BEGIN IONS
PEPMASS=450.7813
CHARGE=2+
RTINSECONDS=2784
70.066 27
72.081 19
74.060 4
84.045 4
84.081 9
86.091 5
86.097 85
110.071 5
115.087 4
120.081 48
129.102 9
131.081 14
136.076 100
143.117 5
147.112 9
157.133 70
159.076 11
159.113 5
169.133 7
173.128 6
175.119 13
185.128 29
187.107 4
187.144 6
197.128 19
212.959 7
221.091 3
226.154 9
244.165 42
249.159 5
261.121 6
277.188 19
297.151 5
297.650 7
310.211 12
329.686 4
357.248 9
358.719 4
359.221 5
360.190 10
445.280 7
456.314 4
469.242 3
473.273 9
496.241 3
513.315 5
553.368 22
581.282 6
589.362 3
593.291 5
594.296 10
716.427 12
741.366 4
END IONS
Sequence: ALYPVIPK
Certainty: almost certain, 99%
Next best: none
Molecular formula: C45H73N9O10
Calculated monoisotopic mass: 899.5480 Da
Precursor mass error: +0.0 ppm
Backbone bonds with an ion: 6 of 7
Protein: Polyribonucleotide nucleotidyltransferase 1, mitochondrial (PNPT1, A0AAA9T7E7)
Location: 444-451
Taxon: Bos taurus
Measured neutral mass: 899.548 Da
Order not shown by the fragments: A1-L2
Interpreted peaks:
y1	147.11
y2	244.17
y3	357.25
y4	456.31
y5	553.37
y5++	277.19
y6	716.43
y6++	358.72
b2	185.13
y1-H2O	129.10
y2-H2O	226.15
a2	157.13
int(PV-CO)	169.13
int(PV)	197.13
int(YP)	261.12
int(PVI)	310.21
int(YPV)	360.19
int(LYPV)	473.27
immonium P	70.07
immonium V	72.08
immonium K-NH3	84.08
immonium L/I	86.10
immonium Y	136.08

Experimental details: Taxonomy: Bos taurus. Sample conditions: strain: German Holstein; material: kidney cortex and medulla; medium: total mixed ration, 15% crude protein. The sample was digested using trypsin. Spectrometer: Q Exactive HF.